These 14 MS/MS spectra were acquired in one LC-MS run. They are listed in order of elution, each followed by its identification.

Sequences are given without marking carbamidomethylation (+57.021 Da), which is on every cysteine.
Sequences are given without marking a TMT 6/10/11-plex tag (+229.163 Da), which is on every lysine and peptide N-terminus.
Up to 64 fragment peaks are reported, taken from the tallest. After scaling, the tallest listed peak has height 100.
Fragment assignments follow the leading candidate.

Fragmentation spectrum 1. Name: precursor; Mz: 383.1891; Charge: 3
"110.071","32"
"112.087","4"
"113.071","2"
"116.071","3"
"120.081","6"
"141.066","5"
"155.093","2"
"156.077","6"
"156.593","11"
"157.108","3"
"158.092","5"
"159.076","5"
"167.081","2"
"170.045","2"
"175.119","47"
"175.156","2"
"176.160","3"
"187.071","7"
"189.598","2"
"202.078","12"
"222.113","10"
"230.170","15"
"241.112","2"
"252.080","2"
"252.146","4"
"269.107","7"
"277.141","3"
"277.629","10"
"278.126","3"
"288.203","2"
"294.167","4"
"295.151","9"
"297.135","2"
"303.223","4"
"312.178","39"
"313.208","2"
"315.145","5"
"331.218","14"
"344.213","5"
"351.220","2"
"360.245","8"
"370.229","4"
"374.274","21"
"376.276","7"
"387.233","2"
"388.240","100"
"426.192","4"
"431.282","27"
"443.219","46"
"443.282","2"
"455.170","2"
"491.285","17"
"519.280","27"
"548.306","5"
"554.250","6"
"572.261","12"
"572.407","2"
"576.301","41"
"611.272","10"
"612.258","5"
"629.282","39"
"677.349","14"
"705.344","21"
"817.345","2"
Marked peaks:
  175.119 y1+
  312.178 y2+
  156.593 y2++
  443.219 y3+
  222.113 y3++
  572.261 y4+
  629.282 y5+
  315.145 y5++
  817.345 y7+
  331.218 b1+
  388.240 b2+
  519.280 b3+
  576.301 b4+
  705.344 b5+
  157.108 y1-H2O+
  158.092 y1-NH3+
  294.167 y2-H2O+
  295.151 y2-NH3+
  426.192 y3-NH3+
  554.250 y4-H2O+
  277.629 y4-H2O++
  611.272 y5-H2O+
  612.258 y5-NH3+
  370.229 b2-H2O+
  303.223 a1+
  360.245 a2+
  491.285 a3+
  548.306 a4+
  677.349 a5+
  159.076 internal GE-CO
  187.071 internal GE
  241.112 internal MH-CO
  269.107 internal MH
  455.170 internal GEMH
  110.071 imm H
  112.087 imm R-NH3
  230.170 whole tag
Likeliest peptide: TGMGEMHR (0.99)
PTMs: only the fixed ones

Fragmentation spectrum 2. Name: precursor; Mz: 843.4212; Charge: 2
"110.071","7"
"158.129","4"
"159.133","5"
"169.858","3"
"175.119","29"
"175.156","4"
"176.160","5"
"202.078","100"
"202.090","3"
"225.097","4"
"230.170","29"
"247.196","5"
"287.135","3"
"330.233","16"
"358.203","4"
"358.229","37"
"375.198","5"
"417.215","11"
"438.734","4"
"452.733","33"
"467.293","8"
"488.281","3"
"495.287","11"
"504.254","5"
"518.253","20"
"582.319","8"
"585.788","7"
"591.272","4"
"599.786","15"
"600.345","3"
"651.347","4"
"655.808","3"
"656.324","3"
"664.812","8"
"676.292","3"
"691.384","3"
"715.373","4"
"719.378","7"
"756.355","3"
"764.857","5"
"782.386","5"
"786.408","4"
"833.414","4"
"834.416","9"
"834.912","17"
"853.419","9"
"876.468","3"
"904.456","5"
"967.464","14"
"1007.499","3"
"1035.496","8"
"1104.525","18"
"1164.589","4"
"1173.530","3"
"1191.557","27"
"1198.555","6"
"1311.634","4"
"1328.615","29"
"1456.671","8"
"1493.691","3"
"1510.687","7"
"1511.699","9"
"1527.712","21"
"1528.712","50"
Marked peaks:
  175.119 y1+
  375.198 y3+
  488.281 y4+
  651.347 y5+
  782.386 y6+
  853.419 y7+
  967.464 y8+
  1104.525 y9+
  1191.557 y10+
  1328.615 y11+
  664.812 y11++
  358.229 b1+
  495.287 b2+
  582.319 b3+
  719.378 b4+
  833.414 b5+
  904.456 b6+
  452.733 b6++
  1035.496 b7+
  518.253 b7++
  1198.555 b8+
  599.786 b8++
  1311.634 b9+
  656.324 b9++
  287.135 y2-NH3+
  655.808 y11-H2O++
  591.272 b8-NH3++
  330.233 a1+
  467.293 a2+
  691.384 a4+
  876.468 a6+
  1007.499 a7+
  834.416 precursor-H2O++
  834.912 precursor-NH3++
  225.097 internal HS
  110.071 imm H
  230.170 whole tag
Likeliest peptide: QHSHNAMYLAER (0.99)
PTMs: only the fixed ones

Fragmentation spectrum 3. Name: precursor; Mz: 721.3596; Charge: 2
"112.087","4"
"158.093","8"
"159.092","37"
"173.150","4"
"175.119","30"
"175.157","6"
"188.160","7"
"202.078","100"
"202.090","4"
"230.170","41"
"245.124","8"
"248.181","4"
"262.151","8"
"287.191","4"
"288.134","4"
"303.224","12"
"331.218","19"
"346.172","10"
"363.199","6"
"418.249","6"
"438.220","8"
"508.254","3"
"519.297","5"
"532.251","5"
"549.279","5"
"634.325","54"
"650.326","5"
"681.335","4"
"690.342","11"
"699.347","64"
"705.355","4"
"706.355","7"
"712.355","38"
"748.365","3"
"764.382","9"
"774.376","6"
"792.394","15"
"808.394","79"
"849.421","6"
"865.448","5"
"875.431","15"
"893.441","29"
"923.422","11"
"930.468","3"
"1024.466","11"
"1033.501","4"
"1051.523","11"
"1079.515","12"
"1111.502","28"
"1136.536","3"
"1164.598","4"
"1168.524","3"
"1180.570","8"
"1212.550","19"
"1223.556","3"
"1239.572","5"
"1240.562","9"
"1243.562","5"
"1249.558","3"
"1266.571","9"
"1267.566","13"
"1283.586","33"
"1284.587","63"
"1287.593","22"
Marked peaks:
  175.119 y1+
  262.151 y2+
  363.199 y3+
  549.279 y4+
  650.326 y5+
  808.394 y7+
  923.422 y8+
  1024.466 y9+
  1111.502 y10+
  331.218 b1+
  418.249 b2+
  519.297 b3+
  634.325 b4+
  792.394 b6+
  893.441 b7+
  1079.515 b8+
  1180.570 b9+
  158.093 y1-NH3+
  245.124 y2-NH3+
  346.172 y3-NH3+
  532.251 y4-NH3+
  774.376 b6-H2O+
  875.431 b7-H2O+
  303.224 a1+
  865.448 a7+
  1051.523 a8+
  712.355 precursor-H2O++
  288.134 internal TW
  112.087 imm R-NH3
  159.092 imm W
  230.170 whole tag
Likeliest peptide: TSTDGTTWTSR (0.99)
PTMs: only the fixed ones

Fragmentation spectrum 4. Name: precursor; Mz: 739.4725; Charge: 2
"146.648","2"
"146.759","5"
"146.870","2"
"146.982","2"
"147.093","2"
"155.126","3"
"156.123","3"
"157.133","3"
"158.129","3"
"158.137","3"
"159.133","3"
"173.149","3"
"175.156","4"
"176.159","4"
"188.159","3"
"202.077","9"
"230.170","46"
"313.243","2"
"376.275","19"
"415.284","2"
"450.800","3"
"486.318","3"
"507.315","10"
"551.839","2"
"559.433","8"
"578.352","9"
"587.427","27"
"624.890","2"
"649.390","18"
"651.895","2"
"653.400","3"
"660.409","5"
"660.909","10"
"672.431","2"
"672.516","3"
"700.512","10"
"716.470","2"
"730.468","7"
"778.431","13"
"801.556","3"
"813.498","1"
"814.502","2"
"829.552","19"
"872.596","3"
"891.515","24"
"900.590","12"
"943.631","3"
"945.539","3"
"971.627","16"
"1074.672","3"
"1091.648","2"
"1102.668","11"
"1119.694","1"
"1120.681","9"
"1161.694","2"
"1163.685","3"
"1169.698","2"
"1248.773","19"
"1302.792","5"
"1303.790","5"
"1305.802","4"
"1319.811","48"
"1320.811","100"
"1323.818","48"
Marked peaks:
  376.275 y1+
  507.315 y2+
  578.352 y3+
  649.390 y4+
  778.431 y5+
  891.515 y6+
  587.427 b1+
  700.512 b2+
  829.552 b3+
  900.590 b4+
  450.800 b4++
  971.627 b5+
  486.318 b5++
  1102.668 b6+
  551.839 b6++
  559.433 a1+
  672.516 a2+
  801.556 a3+
  872.596 a4+
  943.631 a5+
  1074.672 a6+
  730.468 precursor-H2O++
  230.170 whole tag
Likeliest peptide: KLEAAMK (0.98)
PTMs: only the fixed ones

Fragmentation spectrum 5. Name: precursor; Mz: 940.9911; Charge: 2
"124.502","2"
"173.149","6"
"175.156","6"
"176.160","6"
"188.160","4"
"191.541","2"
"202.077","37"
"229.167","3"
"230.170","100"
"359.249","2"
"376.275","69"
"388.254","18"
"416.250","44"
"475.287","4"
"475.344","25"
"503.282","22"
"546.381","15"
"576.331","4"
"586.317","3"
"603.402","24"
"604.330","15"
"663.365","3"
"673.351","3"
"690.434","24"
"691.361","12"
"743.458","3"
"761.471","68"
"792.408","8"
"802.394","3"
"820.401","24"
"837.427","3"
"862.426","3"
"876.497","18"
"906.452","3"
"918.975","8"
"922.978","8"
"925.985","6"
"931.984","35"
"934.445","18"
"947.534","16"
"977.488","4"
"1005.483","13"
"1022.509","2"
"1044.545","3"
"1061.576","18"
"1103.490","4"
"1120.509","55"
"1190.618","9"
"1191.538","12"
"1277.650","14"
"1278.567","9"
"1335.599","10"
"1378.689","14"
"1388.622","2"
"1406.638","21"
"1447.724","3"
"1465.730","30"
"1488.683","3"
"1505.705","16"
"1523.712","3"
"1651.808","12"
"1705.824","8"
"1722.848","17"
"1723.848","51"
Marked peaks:
  376.275 y1+
  475.344 y2+
  546.381 y3+
  603.402 y4+
  690.434 y5+
  761.471 y6+
  876.497 y7+
  947.534 y8+
  1061.576 y9+
  1190.618 y10+
  1277.650 y11+
  1378.689 y12+
  1465.730 y13+
  416.250 b1+
  503.282 b2+
  604.330 b3+
  691.361 b4+
  820.401 b5+
  934.445 b6+
  1005.483 b7+
  1120.509 b8+
  1191.538 b9+
  1278.567 b10+
  1335.599 b11+
  1406.638 b12+
  1505.705 b13+
  359.249 y1-NH3+
  743.458 y6-H2O+
  1044.545 y9-NH3+
  1447.724 y13-H2O+
  586.317 b3-H2O+
  673.351 b4-H2O+
  802.394 b5-H2O+
  1103.490 b8-NH3+
  1388.622 b12-H2O+
  1488.683 b13-NH3+
  388.254 a1+
  475.287 a2+
  576.331 a3+
  663.365 a4+
  792.408 a5+
  906.452 a6+
  977.488 a7+
  931.984 precursor-H2O++
  230.170 whole tag
Likeliest peptide: WSTSENADASGAVK (0.99)
PTMs: only the fixed ones

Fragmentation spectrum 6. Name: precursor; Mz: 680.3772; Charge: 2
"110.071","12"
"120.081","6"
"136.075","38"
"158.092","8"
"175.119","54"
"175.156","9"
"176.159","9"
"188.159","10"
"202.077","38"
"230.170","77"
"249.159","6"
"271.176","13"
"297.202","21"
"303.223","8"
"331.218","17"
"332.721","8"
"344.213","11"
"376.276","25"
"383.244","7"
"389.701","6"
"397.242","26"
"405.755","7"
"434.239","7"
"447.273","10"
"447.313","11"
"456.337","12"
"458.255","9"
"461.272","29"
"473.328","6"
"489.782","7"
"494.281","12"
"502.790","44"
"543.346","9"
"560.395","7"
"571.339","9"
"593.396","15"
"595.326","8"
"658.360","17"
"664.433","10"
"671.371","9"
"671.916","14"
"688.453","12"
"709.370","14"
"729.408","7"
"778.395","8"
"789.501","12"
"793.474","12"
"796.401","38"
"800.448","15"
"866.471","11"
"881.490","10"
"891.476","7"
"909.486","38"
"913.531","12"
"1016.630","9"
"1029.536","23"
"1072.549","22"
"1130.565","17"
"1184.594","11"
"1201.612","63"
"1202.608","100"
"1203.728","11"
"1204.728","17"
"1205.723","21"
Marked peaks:
  175.119 y1+
  866.471 y7+
  1029.536 y8+
  331.218 b1+
  494.281 b2+
  595.326 b3+
  709.370 b4+
  796.401 b5+
  909.486 b6+
  1072.549 b7+
  158.092 y1-NH3+
  271.176 y2-NH3+
  434.239 y3-NH3+
  778.395 b5-H2O+
  891.476 b6-H2O+
  303.223 a1+
  881.490 a6+
  671.371 precursor-H2O++
  136.075 imm Y
  230.170 whole tag
Likeliest peptide: TYTNSLYLR (0.99)
PTMs: only the fixed ones

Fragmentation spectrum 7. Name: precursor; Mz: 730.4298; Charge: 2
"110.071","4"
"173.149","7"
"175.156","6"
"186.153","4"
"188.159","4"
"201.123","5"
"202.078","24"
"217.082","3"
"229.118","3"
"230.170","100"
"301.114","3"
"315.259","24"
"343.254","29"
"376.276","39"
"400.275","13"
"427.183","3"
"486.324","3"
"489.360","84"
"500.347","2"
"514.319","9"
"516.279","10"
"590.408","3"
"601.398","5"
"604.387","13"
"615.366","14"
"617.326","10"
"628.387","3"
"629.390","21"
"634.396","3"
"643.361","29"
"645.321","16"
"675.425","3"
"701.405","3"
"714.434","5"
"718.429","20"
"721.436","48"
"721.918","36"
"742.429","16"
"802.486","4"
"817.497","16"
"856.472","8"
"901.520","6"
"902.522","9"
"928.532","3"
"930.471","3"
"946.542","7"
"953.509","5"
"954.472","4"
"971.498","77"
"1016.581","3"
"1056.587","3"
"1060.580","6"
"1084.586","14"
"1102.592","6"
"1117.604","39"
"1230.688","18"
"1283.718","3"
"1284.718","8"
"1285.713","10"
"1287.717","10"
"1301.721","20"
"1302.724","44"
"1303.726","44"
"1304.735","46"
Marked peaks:
  376.276 y1+
  489.360 y2+
  604.387 y3+
  718.429 y4+
  817.497 y5+
  946.542 y6+
  1060.580 y7+
  1117.604 y8+
  343.254 b1+
  400.275 b2+
  514.319 b3+
  643.361 b4+
  742.429 b5+
  856.472 b6+
  971.498 b7+
  1084.586 b8+
  701.405 y4-NH3+
  928.532 y6-H2O+
  954.472 b7-NH3+
  315.259 a1+
  486.324 a3+
  615.366 a4+
  714.434 a5+
  1056.587 a8+
  721.918 precursor-NH3++
  201.123 internal EV-CO
  229.118 internal EV
  301.114 internal GNE
  230.170 whole tag
Likeliest peptide: IGNEVNDLK (0.99)
PTMs: only the fixed ones

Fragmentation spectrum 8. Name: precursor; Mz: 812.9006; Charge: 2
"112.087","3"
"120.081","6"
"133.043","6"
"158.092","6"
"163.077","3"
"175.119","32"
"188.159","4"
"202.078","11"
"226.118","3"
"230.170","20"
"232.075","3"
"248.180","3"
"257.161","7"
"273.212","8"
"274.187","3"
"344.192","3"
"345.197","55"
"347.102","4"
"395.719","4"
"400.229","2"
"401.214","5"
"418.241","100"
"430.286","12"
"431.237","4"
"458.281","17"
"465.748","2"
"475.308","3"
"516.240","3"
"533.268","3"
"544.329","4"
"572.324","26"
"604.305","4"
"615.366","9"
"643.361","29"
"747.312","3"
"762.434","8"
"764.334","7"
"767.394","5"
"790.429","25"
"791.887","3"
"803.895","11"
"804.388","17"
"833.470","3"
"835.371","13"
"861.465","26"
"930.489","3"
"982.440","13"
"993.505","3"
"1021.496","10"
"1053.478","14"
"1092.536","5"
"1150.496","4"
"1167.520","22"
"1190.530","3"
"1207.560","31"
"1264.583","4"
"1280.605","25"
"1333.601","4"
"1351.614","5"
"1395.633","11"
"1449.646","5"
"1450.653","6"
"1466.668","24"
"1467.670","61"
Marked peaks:
  175.119 y1+
  274.187 y2+
  418.241 y4+
  533.268 y5+
  604.305 y6+
  764.334 y7+
  835.371 y8+
  982.440 y9+
  1053.478 y10+
  1167.520 y11+
  1280.605 y12+
  345.197 b1+
  458.281 b2+
  572.324 b3+
  643.361 b4+
  790.429 b5+
  861.465 b6+
  1021.496 b7+
  1092.536 b8+
  1207.560 b9+
  1264.583 b10+
  1351.614 b11+
  158.092 y1-NH3+
  257.161 y2-NH3+
  344.192 y3-NH3+
  400.229 y4-H2O+
  401.214 y4-NH3+
  516.240 y5-NH3+
  747.312 y7-NH3+
  1150.496 y11-NH3+
  1190.530 b9-NH3+
  1333.601 b11-H2O+
  430.286 a2+
  544.329 a3+
  615.366 a4+
  762.434 a5+
  833.470 a6+
  993.505 a7+
  803.895 precursor-H2O++
  804.388 precursor-NH3++
  232.075 internal AC
  347.102 internal CAD
  112.087 imm R-NH3
  120.081 imm F
  133.043 imm C(cam)
  230.170 whole tag
Likeliest peptide: DINAFACADGSVR (0.99)
PTMs: only the fixed ones

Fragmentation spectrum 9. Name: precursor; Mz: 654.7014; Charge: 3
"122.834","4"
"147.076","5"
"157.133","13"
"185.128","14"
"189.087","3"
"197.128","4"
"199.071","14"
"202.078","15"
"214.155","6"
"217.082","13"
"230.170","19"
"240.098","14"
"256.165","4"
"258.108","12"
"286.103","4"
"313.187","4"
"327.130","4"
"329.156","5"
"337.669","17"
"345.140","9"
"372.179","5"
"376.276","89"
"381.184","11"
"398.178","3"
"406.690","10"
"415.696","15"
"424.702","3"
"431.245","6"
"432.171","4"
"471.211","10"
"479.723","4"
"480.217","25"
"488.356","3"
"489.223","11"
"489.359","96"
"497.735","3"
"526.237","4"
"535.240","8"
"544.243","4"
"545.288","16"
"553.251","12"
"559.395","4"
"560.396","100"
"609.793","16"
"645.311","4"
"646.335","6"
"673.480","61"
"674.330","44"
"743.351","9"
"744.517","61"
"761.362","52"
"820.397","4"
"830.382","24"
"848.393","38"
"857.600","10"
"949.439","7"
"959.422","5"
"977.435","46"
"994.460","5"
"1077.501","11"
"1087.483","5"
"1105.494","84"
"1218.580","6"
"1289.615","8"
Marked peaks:
  376.276 y1+
  489.359 y2+
  560.396 y3+
  673.480 y4+
  744.517 y5+
  857.600 y6+
  431.245 b2+
  545.288 b3+
  674.330 b4+
  761.362 b5+
  848.393 b6+
  977.435 b7+
  1105.494 b8+
  1218.580 b9+
  1289.615 b10+
  743.351 b5-H2O+
  830.382 b6-H2O+
  959.422 b7-H2O+
  1087.483 b8-H2O+
  646.335 a4+
  820.397 a6+
  949.439 a7+
  1077.501 a8+
  157.133 internal IA-CO
  185.128 internal IA
  189.087 internal ES-CO
  199.071 internal ES-H2O
  217.082 internal ES
  240.098 internal EQ-H2O
  256.165 internal ALA
  258.108 internal EQ
  313.187 internal QIA
  327.130 internal SEQ-H2O
  345.140 internal SEQ
  432.171 internal SSEQ
  230.170 whole tag
Likeliest peptide: SNNESSEQIALAIK (0.99)
PTMs: only the fixed ones

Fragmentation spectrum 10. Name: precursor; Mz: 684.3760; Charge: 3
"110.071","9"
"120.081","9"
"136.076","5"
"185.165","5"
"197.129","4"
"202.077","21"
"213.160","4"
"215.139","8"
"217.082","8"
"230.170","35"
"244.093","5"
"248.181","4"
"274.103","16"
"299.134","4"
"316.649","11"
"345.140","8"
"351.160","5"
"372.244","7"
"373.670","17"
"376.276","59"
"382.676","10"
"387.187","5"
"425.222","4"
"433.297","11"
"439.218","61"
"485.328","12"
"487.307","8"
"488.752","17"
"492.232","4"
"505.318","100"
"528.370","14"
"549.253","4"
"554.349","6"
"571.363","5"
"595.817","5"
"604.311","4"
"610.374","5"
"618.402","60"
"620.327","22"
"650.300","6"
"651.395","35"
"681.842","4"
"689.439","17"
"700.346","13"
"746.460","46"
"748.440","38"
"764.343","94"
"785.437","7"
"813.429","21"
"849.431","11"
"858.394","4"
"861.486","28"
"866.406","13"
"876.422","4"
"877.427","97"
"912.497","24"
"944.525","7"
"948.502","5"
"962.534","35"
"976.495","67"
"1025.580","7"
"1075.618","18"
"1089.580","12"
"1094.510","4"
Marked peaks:
  376.276 y1+
  505.318 y2+
  618.402 y3+
  689.439 y4+
  746.460 y5+
  861.486 y6+
  962.534 y7+
  1075.618 y8+
  492.232 b2+
  549.253 b3+
  650.300 b4+
  764.343 b5+
  877.427 b6+
  976.495 b7+
  1089.580 b8+
  487.307 y2-H2O+
  944.525 y7-H2O+
  700.346 b5-CH4SO+
  813.429 b6-CH4SO+
  912.497 b7-CH4SO+
  1025.580 b8-CH4SO+
  849.431 a6+
  948.502 a7+
  185.165 internal LV-CO
  197.129 internal IT-H2O
  213.160 internal LV
  215.139 internal IT
  217.082 internal TD
  244.093 internal DGA
  274.103 internal DGT
  345.140 internal TDGA
  387.187 internal ITDG
  230.170 whole tag
Likeliest peptide: M(ox)DGTNLVITDGAIEK (0.99)
PTMs: oxidation on M1

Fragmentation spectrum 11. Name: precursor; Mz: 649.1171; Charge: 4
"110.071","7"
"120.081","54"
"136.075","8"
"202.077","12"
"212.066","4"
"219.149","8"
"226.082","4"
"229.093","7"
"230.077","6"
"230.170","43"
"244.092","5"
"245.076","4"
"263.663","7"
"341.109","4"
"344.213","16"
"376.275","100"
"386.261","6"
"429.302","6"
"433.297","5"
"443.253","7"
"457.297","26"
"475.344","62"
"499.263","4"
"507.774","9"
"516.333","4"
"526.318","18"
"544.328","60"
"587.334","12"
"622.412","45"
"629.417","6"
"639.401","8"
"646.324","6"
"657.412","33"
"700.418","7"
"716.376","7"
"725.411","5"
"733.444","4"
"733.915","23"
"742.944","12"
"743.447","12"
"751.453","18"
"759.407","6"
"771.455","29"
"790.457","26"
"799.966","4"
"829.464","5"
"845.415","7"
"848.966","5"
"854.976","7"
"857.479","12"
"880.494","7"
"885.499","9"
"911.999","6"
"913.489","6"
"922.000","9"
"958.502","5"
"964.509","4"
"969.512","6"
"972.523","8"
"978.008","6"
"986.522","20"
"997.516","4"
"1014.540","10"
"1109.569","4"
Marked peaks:
  376.275 y1+
  475.344 y2+
  622.412 y3+
  751.453 y4+
  880.494 y5+
  1109.569 y7+
  733.915 y8++
  790.457 y9++
  854.976 y10++
  911.999 y11++
  344.213 b1+
  457.297 b2+
  544.328 b3+
  657.412 b4+
  771.455 b5+
  885.499 b6+
  1014.540 b7+
  742.944 b9++
  799.966 b10++
  857.479 b11++
  922.000 b12++
  986.522 b13++
  733.444 y4-H2O+
  526.318 b3-H2O+
  639.401 b4-H2O+
  997.516 b7-NH3+
  848.966 b11-NH3++
  913.489 b12-NH3++
  978.008 b13-NH3++
  429.302 a2+
  516.333 a3+
  629.417 a4+
  226.082 internal NE-H2O
  229.093 internal NN
  230.077 internal ND
  244.092 internal NE
  245.076 internal DE
  587.334 internal KND
  700.418 internal LKND
  716.376 internal KNDE
  120.081 imm F
  230.170 whole tag
  743.447 b9++ 13C
Likeliest peptide: NISINNELKNDEEFVK (0.99)
PTMs: only the fixed ones

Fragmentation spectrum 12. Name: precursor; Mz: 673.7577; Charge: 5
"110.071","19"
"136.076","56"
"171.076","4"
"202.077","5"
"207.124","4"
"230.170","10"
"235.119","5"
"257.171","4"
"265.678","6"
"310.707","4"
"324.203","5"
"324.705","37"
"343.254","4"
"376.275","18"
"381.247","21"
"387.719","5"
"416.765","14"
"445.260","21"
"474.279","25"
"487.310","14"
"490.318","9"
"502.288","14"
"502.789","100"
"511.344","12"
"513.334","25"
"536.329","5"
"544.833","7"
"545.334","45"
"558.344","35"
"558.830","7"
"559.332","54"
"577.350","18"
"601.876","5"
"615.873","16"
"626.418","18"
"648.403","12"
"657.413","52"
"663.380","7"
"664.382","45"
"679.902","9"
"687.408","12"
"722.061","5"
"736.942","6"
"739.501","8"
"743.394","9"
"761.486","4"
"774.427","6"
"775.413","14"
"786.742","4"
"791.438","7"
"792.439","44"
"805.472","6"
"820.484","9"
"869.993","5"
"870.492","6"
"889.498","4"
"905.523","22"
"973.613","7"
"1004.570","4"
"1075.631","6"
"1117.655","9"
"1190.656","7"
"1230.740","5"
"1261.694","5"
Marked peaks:
  376.275 y1+
  513.334 y2+
  257.171 y2++
  626.418 y3+
  739.501 y4+
  973.613 y6+
  487.310 y6++
  687.408 y10++
  736.942 y11++
  805.472 y12++
  869.993 y13++
  743.394 y18+++
  445.260 b2+
  558.344 b3+
  657.413 b4+
  889.498 b6-H2O+
  110.071 imm H
  136.076 imm Y
  230.170 whole tag
  870.492 y13++ 13C
Likeliest peptide: NTIVYSTEGGM(ox)DIEHVAEVTPHLIHK (0.99)
PTMs: oxidation on M11

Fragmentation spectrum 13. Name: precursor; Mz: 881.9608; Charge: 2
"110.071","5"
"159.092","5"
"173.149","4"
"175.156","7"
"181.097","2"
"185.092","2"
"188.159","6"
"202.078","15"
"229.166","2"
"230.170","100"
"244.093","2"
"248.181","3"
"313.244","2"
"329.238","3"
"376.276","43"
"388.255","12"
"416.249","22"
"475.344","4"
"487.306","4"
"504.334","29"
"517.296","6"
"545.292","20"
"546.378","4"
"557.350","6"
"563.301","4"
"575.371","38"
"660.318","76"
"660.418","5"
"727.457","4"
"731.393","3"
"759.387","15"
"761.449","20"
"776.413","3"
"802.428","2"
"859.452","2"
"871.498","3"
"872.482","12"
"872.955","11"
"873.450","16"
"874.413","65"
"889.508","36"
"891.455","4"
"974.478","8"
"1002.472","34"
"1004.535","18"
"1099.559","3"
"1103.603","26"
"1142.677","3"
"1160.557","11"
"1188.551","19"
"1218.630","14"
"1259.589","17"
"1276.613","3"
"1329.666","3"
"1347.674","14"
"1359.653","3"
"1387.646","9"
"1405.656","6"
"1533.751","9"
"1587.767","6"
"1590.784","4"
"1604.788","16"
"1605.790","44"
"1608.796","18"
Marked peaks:
  376.276 y1+
  504.334 y2+
  575.371 y3+
  761.449 y4+
  889.508 y5+
  1004.535 y6+
  1103.603 y7+
  1218.630 y8+
  1347.674 y9+
  416.249 b1+
  545.292 b2+
  660.318 b3+
  759.387 b4+
  874.413 b5+
  1002.472 b6+
  1188.551 b7+
  1259.589 b8+
  1387.646 b9+
  487.306 y2-NH3+
  872.482 y5-NH3+
  1329.666 y9-H2O+
  388.255 a1+
  517.296 a2+
  731.393 a4+
  974.478 a6+
  1160.557 a7+
  1359.653 a9+
  872.955 precursor-H2O++
  873.450 precursor-NH3++
  244.093 internal DQ
  159.092 imm W
  230.170 whole tag
Likeliest peptide: WEDVDQWAQK (0.99)
PTMs: only the fixed ones

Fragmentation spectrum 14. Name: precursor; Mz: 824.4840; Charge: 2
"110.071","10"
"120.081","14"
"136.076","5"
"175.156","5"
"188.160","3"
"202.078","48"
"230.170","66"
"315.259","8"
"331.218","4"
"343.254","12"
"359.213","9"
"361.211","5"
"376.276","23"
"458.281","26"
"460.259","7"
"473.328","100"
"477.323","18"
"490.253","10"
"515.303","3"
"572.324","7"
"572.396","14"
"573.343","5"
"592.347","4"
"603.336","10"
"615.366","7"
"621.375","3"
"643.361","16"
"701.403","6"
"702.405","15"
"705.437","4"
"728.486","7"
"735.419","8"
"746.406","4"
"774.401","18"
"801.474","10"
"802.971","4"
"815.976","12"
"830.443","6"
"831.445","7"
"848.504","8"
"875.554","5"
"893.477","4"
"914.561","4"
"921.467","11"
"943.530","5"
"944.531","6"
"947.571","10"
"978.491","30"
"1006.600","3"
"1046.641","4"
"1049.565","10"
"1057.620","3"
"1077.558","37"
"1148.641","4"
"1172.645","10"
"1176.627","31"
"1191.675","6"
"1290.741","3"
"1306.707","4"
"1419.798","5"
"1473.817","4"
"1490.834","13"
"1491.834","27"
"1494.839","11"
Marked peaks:
  376.276 y1+
  477.323 y2+
  592.347 y3+
  705.437 y4+
  947.571 y6+
  359.213 b1+
  460.259 b2+
  573.343 b3+
  701.403 b4+
  830.443 b5+
  943.530 b6+
  1057.620 y7-H2O+
  331.218 a1+
  815.976 precursor-NH3++
  230.170 whole tag
  944.531 b6+ 13C
Likeliest peptide: ETLQELIDTK (0.90)
PTMs: only the fixed ones

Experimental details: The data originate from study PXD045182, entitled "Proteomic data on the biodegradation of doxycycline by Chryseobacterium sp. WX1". The biological material was derived from Chryseobacterium sp. P567. A doxycycline-degrading bacterium, Chryseobacterium sp. WX1, was studied to understand the molecular basis of doxycycline degradation. Cells were grown in triplicate in degradation medium with or without doxycycline (50 mg/L) for 24 h, and proteomes were compared by TMT-labelled quantitative proteomics, with the pooled TMT sample fractionated into 14 runs. Sample details: strain: WX1; material: cells; time: 24 h; medium: doxycycline degradation medium. Enzyme used for proteolysis: trypsin. Setup: Orbitrap Exploris 480, HCD.